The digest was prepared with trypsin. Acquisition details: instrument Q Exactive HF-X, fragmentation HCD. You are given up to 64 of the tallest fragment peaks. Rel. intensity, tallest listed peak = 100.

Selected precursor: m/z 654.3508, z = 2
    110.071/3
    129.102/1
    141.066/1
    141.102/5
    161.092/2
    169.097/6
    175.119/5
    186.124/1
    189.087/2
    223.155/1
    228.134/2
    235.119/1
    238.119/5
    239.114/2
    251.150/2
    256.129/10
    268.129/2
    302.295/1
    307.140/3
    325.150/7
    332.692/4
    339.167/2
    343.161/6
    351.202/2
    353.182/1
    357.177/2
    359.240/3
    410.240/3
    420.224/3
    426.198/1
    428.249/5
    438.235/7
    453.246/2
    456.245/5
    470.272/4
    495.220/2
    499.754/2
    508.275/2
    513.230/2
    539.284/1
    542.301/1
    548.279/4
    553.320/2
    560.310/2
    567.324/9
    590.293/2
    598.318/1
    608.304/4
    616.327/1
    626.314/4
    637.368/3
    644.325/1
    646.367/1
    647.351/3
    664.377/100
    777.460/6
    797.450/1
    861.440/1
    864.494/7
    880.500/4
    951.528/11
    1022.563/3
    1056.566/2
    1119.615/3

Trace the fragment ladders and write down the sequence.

Precursor (2+) at m/z 654.3508: neutral mass 1306.687 Da.

y-ion series, C-terminus onward, starting at 19.018 (water plus a proton):
y1 175.119: +156.101 = R
y(n) 470.272: +295.153 = an unassigned stretch
y(n) 567.324: +97.052 = P
y(n) 664.377: +97.053 = P
y(n) 777.460: +113.083 = L/I
y(n) 864.494: +87.034 = S
y(n) 951.528: +87.034 = S
y(n) 1022.563: +71.035 = A
y(n) 1119.615: +97.052 = P
Step from the final y ion to the whole peptide (MH+): 188.08 = a gap that may be G + M, or S + T (this step gives no order)

b series | from N-terminus | start H+ (1.007):
b2 189.087: +188.080 = a gap that may be G + M, or S + T (this step gives no order)
b4 357.177: +168.090 = a gap that may be A + P (this step gives no order)
b(n) 644.325: +287.148 = a gap that may be M + R (this step gives no order)

The steps fix <gap 188.080>PASSLPP<gap 295.153>R, where a mass stands for residues that they leave open. L stands for leucine or isoleucine, which have the same mass.

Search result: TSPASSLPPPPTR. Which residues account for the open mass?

- TS: calculated 188.080, observed 188.080
- PPT: calculated 295.153, observed 295.153
Whole peptide: calculated 1306.688 Da, measured 1306.687.

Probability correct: 0.99
Assignments: internal PA-CO = 141.102 | a2 = 161.092 | internal PA = 169.097 | y1 = 175.119 | b2 = 189.087 | internal SPA-H2O = 238.119 | internal SPA = 256.129 | b3-H2O = 268.129 | y6++ = 332.692 | b4-H2O = 339.167 | internal SPAS = 343.161 | b4 = 357.177 | b5-H2O = 426.198 | y4-NH3 = 453.246 | internal PASSL = 456.245 | y4 = 470.272 | b6-H2O = 513.230 | y11++ = 560.310 | y5 = 567.324 | a7 = 616.327 | b7-H2O = 626.314 | b7 = 644.325 | y6-H2O = 646.367 | y6-NH3 = 647.351 | y6 = 664.377 | y7 = 777.460 | y8 = 864.494 | y9 = 951.528 | y10 = 1022.563 | y11 = 1119.615